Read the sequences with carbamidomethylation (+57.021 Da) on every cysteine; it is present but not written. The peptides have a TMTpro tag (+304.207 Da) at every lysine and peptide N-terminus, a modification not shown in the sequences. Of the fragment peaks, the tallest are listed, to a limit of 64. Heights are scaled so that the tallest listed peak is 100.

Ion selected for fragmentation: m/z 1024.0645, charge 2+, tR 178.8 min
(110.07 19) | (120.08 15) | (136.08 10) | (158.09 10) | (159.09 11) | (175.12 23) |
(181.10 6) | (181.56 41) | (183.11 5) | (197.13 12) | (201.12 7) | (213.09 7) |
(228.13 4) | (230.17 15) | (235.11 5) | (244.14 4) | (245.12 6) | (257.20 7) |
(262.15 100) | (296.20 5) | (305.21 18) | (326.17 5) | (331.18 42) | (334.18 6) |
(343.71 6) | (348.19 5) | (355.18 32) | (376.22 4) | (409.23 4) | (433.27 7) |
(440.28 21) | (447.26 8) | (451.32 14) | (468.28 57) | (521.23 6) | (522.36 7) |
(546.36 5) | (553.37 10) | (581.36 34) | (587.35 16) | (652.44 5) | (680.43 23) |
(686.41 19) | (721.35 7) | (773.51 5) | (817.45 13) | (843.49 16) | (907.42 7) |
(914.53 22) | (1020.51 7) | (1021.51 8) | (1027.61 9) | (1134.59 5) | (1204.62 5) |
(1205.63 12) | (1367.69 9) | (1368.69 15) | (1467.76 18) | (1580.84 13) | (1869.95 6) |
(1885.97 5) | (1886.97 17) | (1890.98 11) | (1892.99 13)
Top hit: YLVYAILWSLSGDSR
P(correct): 99%
Modified residues: only the fixed ones; Theoretical neutral mass: 2046.1111 Da; Matched intensity: 54%; Bond coverage: 11 of 14; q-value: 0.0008; Source protein: Cytoplasmic dynein 1 heavy chain 1 (DYNC1H1, Q14204); Protein positions: 2493-2507; Taxon: Homo sapiens; Precursor neutral mass: 2046.114 Da; Residues the ladder does not order: S9-L10, S11-D13
Peaks accounted for:
| m/z | ion |
|---|---|
| 136.08 | Imm-Y |
| 158.09 | y1-NH3 |
| 159.09 | Imm-W |
| 175.12 | y1 |
| 183.11 | internal-SL-H2O |
| 201.12 | internal-SL |
| 235.11 | internal-YA |
| 244.14 | y2-H2O |
| 245.12 | y2-NH3 |
| 262.15 | y2 |
| 305.21 | whole tag |
| 334.18 | internal-VYA |
| 348.19 | internal-YAI |
| 376.22 | internal-LVY |
| 440.28 | a1 |
| 447.26 | internal-LVYA |
| 468.28 | b1 |
| 521.23 | y5 |
| 553.37 | a2 |
| 581.36 | b2 |
| 652.44 | a3 |
| 680.43 | b3 |
| 721.35 | y7 |
| 843.49 | b4 |
| 907.42 | y8 |
| 914.53 | b5 |
| 1020.51 | y9 |
| 1021.51 | y9 isotope |
| 1027.61 | b6 |
| 1204.62 | y11 |
| 1367.69 | y12 |
| 1368.69 | y12 isotope |

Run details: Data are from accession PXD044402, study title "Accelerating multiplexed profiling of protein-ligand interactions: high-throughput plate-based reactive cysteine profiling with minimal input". Sample organism: Homo sapiens. Conditions of this sample: strain: HEK293T; material: cell lysate; extract: DBIA-labelled cysteine peptides, streptavidin enrichment. The digest was prepared with trypsin. Fragmentation by HCD; spectra measured on Orbitrap Eclipse.